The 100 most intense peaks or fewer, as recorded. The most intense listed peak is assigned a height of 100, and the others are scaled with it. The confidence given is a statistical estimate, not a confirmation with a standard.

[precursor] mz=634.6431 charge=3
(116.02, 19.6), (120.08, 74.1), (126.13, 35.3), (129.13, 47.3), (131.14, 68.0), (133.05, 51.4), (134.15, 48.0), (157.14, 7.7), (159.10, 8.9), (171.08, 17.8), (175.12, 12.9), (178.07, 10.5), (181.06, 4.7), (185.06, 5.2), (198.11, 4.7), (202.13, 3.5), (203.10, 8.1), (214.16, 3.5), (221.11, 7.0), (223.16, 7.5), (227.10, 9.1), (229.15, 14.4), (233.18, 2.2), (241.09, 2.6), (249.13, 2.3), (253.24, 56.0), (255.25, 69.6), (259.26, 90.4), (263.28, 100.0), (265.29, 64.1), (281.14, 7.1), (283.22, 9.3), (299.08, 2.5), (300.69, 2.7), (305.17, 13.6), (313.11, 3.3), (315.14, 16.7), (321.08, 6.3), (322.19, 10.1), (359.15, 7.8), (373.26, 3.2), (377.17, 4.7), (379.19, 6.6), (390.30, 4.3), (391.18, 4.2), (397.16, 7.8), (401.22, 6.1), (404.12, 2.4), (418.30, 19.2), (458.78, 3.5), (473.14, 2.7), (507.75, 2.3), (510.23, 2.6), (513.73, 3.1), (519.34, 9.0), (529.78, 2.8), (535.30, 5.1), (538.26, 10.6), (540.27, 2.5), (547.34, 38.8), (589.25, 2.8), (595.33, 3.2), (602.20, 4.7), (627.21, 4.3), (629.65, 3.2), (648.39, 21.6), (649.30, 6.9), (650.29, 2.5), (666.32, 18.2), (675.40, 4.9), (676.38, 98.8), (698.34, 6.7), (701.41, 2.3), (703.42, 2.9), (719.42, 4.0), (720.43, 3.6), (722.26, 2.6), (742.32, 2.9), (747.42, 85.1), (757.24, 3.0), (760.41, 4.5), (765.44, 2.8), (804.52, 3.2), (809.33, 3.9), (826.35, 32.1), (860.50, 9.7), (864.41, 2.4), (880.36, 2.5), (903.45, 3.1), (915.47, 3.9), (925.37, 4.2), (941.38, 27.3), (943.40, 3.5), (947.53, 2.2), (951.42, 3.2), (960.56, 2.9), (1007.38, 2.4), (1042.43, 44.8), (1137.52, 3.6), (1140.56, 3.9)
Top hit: [TMTpro]-LEEALTDC[Carbamidomethyl]QSEFR
Confidence in the match: confident, 99%
Calculated monoisotopic mass: 1900.9161 Da
Precursor mass error: -4.5 ppm
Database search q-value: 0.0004
Source protein: Glutathione S-transferase omega (Gsto1, A0A9J7FQF3)
Position in protein: 152-164
Measured neutral mass: 1900.907 Da
Assignments:
  175.12 y1
  322.19 y2
  538.26 y4
  666.32 y5
  826.35 y6
  941.38 y7
  1042.43 y8
  418.30 b1
  547.34 b2
  676.38 b3
  747.42 b4
  860.50 b5
  649.30 y5-NH3
  809.33 y6-NH3
  1137.52 y9-H2O
  390.30 a1
  519.34 a2
  648.39 a3
  719.42 a4
  120.08 imm F
  126.13 reporter ion
  129.13 reporter ion
  131.14 reporter ion
  134.15 reporter ion
  720.43 a4 isotope

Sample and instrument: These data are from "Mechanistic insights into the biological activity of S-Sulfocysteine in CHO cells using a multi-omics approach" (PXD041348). The origin of the sample is Cricetulus griseus. Experimental condition: run type: fraction series; strain: CHO-K1 GS; material: cells; extract: tryptic peptides, high pH reversed-phase fraction; fraction: fraction 1. The proteins were cleaved with trypsin. These spectra were measured on timsTOF Pro.